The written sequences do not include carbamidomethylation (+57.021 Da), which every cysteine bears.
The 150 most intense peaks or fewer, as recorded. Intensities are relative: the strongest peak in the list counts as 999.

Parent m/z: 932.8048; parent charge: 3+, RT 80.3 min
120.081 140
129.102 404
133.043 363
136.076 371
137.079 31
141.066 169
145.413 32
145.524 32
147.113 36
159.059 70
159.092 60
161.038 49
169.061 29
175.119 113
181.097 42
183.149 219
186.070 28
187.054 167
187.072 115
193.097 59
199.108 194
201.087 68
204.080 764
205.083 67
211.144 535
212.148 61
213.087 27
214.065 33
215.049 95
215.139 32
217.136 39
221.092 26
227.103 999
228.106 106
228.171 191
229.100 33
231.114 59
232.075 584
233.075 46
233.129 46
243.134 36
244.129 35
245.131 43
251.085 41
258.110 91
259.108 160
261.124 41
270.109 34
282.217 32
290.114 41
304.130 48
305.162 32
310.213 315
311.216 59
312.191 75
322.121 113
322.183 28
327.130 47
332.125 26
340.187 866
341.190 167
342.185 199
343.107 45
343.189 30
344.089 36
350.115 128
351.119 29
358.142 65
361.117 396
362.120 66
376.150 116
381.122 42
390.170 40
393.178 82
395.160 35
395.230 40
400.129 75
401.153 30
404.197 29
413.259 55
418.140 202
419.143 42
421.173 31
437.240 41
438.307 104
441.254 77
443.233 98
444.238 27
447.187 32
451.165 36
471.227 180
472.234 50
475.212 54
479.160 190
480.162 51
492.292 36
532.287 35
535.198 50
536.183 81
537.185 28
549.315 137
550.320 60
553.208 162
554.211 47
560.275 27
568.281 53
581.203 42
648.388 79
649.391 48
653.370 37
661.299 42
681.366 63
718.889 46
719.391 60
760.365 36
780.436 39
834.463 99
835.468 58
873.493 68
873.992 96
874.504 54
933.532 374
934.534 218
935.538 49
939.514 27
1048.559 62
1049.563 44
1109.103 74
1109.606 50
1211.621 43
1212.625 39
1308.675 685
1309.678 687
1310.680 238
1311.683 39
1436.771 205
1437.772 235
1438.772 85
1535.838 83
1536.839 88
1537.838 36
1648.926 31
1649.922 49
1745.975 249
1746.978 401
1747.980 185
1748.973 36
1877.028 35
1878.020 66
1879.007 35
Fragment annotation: y1 +R at 175.119 | y4 +GLF at 492.292 | y5 +G at 549.315 | y6 +V at 648.388 | y7 +W at 834.463 | y9 +DV at 1048.559 | y10 +Y at 1211.621 | y11 +P at 1308.675 | y12 +K at 1436.771 | y12(2+) at 718.889 | y13 +V at 1535.838 | y14 +L at 1648.926 | y15 +P at 1745.975 | y15(2+) at 873.493 | y16 +M at 1877.028 | b2 +CA at 232.075 | b3 +E at 361.117 | b4 +G at 418.140 | b5 +Y at 581.203 | y2-NH3 at 305.162 | y5-NH3 at 532.287 | y23-H2O(2+) at 1309.678 | b2-H2O at 214.065 | b3-H2O at 343.107 | b4-H2O at 400.129 | a1 at 133.043 | a2 at 204.080 | a5 at 553.208 | internal-AEG at 258.110 | internal-PLV at 310.213 | internal-PEI at 340.187 | internal-IMP at 342.185 | internal-PYD at 376.150 | internal-AEGY at 421.173 | internal-PLVK at 438.307 | internal-MPLV at 441.254 | internal-EGYP at 447.187 | internal-PEIM at 471.227 | internal-PEIMP at 568.281 | internal-PYDVW at 661.299 | internal-PEIMPL at 681.366 | internal-PYDVWV at 760.365 | immonium F at 120.081 | immonium Y at 136.076 | immonium W at 159.092 | immonium Y isotope at 137.079 | a2 isotope at 205.083 | internal-PLV isotope at 311.216 | internal-PEI isotope at 341.190 | internal-IMP isotope at 343.189 | b3 isotope at 362.120 | b4 isotope at 419.143 | internal-PEIM isotope at 472.234 | y5 isotope at 550.320 | a5 isotope at 554.211 | y6 isotope at 649.391 | y12(2+) isotope at 719.391 | y7 isotope at 835.468 | y15(2+) isotope at 873.992 | y9 isotope at 1049.563 | y10 isotope at 1212.625 | y12 isotope at 1437.772 | y12 2nd isotope at 1438.772 | y13 isotope at 1536.839 | y13 2nd isotope at 1537.838 | y14 isotope at 1649.922 | y15 isotope at 1746.978 | y15 2nd isotope at 1747.980 | y15 3rd isotope at 1748.973 | y16 isotope at 1878.020
Peptide: CAEGYPEIMPLVKPYDVWVGGLFR (confidence 99%)
Modified residues: only the fixed ones
Chemical formula: C131H194N30O34S2
Monoisotopic mass: 2795.3815 Da
Mass error: +4.0 ppm
Matched intensity: 58%
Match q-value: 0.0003
Species: Treponema denticola

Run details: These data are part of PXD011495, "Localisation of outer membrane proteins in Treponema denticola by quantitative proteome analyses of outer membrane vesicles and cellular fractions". Sample organism: Treponema denticola ATCC 35405. Conditions of this sample: strain: ATCC 35405. Peptides were produced with trypsin as the protease. Measured on Q Exactive (HCD).